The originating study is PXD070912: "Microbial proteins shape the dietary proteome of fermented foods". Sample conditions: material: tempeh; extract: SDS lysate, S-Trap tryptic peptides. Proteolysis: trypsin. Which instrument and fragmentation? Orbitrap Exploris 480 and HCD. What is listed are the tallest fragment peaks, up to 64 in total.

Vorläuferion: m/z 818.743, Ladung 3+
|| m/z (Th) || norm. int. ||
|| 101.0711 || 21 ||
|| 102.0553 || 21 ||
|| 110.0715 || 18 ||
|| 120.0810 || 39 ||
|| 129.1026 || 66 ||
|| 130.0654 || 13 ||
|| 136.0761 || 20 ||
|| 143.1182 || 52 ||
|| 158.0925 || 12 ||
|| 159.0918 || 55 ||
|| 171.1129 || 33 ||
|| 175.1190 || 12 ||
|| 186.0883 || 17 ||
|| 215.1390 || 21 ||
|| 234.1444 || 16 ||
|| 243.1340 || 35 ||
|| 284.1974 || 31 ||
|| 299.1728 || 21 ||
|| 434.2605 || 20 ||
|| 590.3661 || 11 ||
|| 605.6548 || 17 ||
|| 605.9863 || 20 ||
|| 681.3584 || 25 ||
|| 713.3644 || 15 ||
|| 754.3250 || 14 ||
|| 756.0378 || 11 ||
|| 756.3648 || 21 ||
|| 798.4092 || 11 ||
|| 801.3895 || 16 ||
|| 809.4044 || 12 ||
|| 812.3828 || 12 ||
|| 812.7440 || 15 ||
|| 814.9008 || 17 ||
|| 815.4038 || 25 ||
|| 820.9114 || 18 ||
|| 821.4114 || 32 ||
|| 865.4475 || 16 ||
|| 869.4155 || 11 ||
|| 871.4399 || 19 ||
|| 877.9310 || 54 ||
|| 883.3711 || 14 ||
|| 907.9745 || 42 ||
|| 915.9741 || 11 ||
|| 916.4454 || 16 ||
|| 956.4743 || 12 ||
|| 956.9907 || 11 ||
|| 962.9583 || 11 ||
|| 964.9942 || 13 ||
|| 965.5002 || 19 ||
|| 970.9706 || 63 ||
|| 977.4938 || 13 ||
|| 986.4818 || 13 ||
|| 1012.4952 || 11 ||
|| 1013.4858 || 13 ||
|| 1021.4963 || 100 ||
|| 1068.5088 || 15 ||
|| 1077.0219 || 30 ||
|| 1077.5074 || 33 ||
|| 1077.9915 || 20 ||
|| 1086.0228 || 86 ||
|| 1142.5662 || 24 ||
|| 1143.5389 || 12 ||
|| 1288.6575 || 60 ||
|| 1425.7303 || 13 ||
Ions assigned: 234.1444 y2, 434.2605 y4, 821.4114 y8, 1288.6575 y12, 1425.7303 y13, 713.3644 y13^2, 820.9114 y15^2, 877.9310 y16^2, 970.9706 y17^2, 1021.4963 y18^2, 1086.0228 y19^2, 1142.5662 y20^2, 171.1129 b2, 284.1974 b3, 129.1026 y1-18, 812.3828 y15-17^2, 869.4155 y16-17^2, 1012.4952 y18-18^2, 1077.0219 y19-18^2, 1077.5074 y19-17^2, 143.1182 a2, 812.7440 prec-18^3, 215.1390 int IE-28, 243.1340 int IE, 101.0711 imm Q, 102.0553 imm E, 110.0715 imm H, 159.0918 imm W
Shortlist:
1. GLIETWNSQHPELQC[Carbamidomethyl]AGVTVSK 0.99
Chemical formula: C106H168N30O35S
Calculated mass: 2453.2009 Da
Bonds covered: 11 of 21
Observed mass: 2453.207 Da